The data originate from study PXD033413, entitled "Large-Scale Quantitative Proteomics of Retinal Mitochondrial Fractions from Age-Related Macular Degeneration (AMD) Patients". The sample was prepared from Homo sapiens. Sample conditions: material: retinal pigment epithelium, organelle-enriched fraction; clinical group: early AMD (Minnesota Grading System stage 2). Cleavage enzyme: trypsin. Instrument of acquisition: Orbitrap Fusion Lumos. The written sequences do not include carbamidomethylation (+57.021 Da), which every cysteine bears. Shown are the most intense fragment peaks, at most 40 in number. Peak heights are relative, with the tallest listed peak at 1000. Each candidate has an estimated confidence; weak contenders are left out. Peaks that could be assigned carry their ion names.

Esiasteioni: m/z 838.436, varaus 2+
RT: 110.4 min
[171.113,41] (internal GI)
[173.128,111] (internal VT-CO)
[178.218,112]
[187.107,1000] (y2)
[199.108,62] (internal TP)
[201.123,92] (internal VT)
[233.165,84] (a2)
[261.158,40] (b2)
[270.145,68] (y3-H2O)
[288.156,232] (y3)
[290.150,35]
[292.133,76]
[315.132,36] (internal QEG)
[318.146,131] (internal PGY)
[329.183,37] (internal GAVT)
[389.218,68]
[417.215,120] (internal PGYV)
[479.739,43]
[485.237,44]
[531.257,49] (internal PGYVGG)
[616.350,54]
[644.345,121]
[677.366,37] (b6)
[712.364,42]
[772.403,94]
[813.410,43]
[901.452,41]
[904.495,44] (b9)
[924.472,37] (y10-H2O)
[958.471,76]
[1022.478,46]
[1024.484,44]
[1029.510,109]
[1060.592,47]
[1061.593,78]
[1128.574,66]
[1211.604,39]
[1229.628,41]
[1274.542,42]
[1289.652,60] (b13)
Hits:
  FLPGYVGGIQEGAVTPA | 0.90
Calculated mass: 1674.8617 Da | Share of listed intensity explained: 63% | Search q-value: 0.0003 | Protein: 7-dehydrocholesterol reductase (DHCR7, Q9UBM7) | Protein positions: 121-137 | Protein's organism: Homo sapiens | Observed mass: 1674.857 Da | Peptide ends: one end was not made by the enzyme | Order not shown by the fragments: F1-L2, P3-V6, G7-I9, Q10-A13, P16-A17